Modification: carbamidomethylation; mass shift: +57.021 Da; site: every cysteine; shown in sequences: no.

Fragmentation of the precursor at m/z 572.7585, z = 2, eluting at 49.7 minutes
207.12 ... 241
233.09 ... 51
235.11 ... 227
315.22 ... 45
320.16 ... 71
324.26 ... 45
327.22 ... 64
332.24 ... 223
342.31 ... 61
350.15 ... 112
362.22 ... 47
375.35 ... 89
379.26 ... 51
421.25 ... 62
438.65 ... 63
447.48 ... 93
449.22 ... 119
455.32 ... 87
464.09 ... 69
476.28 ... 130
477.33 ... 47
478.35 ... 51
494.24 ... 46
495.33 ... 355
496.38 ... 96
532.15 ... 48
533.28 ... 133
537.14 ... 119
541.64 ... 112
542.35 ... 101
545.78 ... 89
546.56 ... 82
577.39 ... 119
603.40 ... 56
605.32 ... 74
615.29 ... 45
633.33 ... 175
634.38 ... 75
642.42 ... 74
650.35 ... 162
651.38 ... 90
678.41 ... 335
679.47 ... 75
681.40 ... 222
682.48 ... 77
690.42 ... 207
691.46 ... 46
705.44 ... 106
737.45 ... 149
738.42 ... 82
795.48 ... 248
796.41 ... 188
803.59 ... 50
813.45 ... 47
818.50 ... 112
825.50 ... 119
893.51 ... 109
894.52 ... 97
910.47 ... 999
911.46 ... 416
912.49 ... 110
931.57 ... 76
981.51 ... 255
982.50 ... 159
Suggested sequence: YADNWYGQK [99%]
Mods: none; Formula: C53H69N13O16; Precursor mass error: +3.4 ppm; From protein: Enolase (eno, Q601S2); Position in protein: 58-66; Organism: Mesomycoplasma hyopneumoniae; Neutral mass: 1143.502 Da; Residues whose order the peaks leave open: G7-K9
Fragment ions:
  910.47 y7+
  911.46 y7+ isotope
  495.33 y4+
  981.51 y8+
  795.48 y6+
  207.12 a2+
  235.11 b2+
  332.24 y3+
  681.40 y5+
  633.33 b5-NH3+
  650.35 b5+
  982.50 y8+ isotope
  350.15 b3+
  496.38 y4+ isotope
  651.38 b5+ isotope
  682.48 y5+ isotope
  634.38 b5-NH3+ isotope
  464.09 b4+
  478.35 y4-NH3+
  813.45 b6+
  315.22 y3-NH3+

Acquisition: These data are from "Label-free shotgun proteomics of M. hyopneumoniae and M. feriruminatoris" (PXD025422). The study's record names Mesomycoplasma hyopneumoniae 232 and Mycoplasma feriruminatoris. Experimental condition: strain: 232; material: cells; medium: Hayflick medium without glucose with 0.5% sodium pyruvate; time: 48 h growth. Cleavage enzyme: trypsin. Recorded with CID fragmentation (instrument: LTQ Orbitrap Velos). MS2 resolution: low (0.5 m/z tolerance).